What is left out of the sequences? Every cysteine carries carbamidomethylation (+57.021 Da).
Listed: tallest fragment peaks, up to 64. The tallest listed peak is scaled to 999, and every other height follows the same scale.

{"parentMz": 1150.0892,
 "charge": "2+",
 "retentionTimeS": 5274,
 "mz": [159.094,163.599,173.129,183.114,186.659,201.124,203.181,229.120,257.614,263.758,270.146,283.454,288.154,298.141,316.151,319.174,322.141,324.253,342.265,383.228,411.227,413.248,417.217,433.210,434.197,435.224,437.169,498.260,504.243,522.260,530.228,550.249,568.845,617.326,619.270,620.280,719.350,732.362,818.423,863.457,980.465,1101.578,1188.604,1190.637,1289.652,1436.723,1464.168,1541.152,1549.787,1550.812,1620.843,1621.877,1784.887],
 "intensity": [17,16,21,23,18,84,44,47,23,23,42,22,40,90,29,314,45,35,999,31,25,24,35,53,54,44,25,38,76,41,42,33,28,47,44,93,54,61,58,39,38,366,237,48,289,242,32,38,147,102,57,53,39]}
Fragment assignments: y3 +GSR (319.17), y4 +D (434.20), y5 +W (620.28), y6 +V (719.35), y7 +V (818.42), y10 +PSV (1101.58), y11 +S (1188.60), y12 +T (1289.65), y13 +F (1436.72), y15 +AL (1620.84), b2 +DI (229.12), b3 +S (316.15), b8 (863.46), b3-H2O (298.14), b4-H2O (411.23), b5-H2O (498.26), b7-H2O (732.36), a2 (201.12), a3 (288.15), SYA internal (322.14), PSVV internal (383.23), FTSP internal (433.21), LSYA internal (435.22), Imm-W (159.09)
Assignment: DISLSYALFTSPSVVVWDGSR (confidence 99%)
Chemical formula: C105H159N25O33
Monoisotopic mass: 2298.1532 Da
Error: +4.6 ppm
Bond coverage: 12 of 20
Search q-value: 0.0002
Precursor neutral mass: 2298.164 Da

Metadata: The study sought Arabidopsis apoplastic proteases that cleave bacterial flagellin at the C-terminus of the flg22 epitope. Proteins secreted into submerged culture medium were separated by native two-dimensional electrophoresis, active gel pieces were found with a fluorescence-quenching substrate and identified by in-gel digestion proteomics. Flagellin digests made with medium from wild-type and subtilase mutant plants were compared, and the leaf apoplast proteome was compared with the submerged culture medium proteome. Sample conditions: organism: Arabidopsis thaliana; strain: Columbia; material: submerged culture medium; genotype: wild type; medium: B5 liquid medium with 1% sucrose; extract: Lys-C/trypsin digest. Protease for the digest: trypsin. The fragmentation method was HCD, and the measurements were made on Q Exactive.